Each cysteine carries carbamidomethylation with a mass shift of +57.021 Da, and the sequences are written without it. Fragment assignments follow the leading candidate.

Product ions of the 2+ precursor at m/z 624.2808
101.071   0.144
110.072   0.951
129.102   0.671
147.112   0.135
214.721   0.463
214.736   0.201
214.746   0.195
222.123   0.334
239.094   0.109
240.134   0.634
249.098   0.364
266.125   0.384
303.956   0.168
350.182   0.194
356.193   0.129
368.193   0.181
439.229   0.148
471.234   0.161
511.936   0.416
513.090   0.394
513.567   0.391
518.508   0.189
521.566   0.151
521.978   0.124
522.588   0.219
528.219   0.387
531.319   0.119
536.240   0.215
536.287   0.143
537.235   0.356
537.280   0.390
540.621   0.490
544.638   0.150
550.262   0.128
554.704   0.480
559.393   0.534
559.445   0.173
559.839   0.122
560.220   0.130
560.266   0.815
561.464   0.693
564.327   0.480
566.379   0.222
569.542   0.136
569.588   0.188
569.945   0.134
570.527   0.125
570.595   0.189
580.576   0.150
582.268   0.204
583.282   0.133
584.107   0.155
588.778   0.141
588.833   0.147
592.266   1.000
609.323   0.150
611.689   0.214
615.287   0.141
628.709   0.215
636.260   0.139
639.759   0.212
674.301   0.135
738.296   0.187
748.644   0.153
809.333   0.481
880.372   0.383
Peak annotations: y1 (147.112); y6 (738.296); y7 (809.333); y8 (880.372); b2 (240.134); b3 (368.193); b4 (439.229); y1-H2O (129.102); y6-CH4SO (674.301); b2-H2O (222.123); b3-H2O (350.182); immonium Q (101.071)
Rank 1: [Gln->pyro-Glu]-QKQAADAEM[Oxidation]EK - 99%
Molecular formula: C50H82N14O21S | Calculated mass: 1246.5500 Da | Precursor error: -2.3 ppm | Matched intensity: 20% | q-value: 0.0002 | Source protein: Plectin (Plec, Q9QXS1) | Taxon: Mus musculus | Precursor neutral mass: 1246.547 Da

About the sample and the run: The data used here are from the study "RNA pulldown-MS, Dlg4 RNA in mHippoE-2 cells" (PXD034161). The sample under study is from Mus musculus. Digest: trypsin. Instrument: Q Exactive HF.